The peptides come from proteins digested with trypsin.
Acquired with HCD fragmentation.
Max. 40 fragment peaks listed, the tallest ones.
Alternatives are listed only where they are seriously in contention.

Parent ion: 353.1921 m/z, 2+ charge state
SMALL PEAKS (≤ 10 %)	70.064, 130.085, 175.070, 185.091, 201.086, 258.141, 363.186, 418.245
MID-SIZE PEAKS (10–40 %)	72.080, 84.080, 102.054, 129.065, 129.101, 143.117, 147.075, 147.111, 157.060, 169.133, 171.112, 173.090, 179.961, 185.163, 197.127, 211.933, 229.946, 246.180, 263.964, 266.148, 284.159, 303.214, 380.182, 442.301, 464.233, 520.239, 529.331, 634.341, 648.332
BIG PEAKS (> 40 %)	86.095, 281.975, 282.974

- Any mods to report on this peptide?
  No reportable modification.

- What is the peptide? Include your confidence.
  1. AGLTSEK | 0.98

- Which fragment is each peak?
  147.111 -> y1 | 363.186 -> y3 | 464.233 -> y4 | 634.341 -> y6 | 129.065 -> b2 | 129.101 -> y1-H2O | 130.085 -> y1-NH3 | 258.141 -> y2-H2O | 84.080 -> immonium K-NH3 | 86.095 -> immonium L/I | 102.054 -> immonium E

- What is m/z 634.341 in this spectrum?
  The peak at m/z 634.341 is y6: the last 6 residues (GLTSEK), charge 1+.

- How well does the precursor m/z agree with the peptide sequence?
  The mass error is -1.2 ppm, as the calculated m/z is 353.1925.

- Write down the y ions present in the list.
  y1, y3, y4 and y6.

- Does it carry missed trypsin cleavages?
  No site was missed.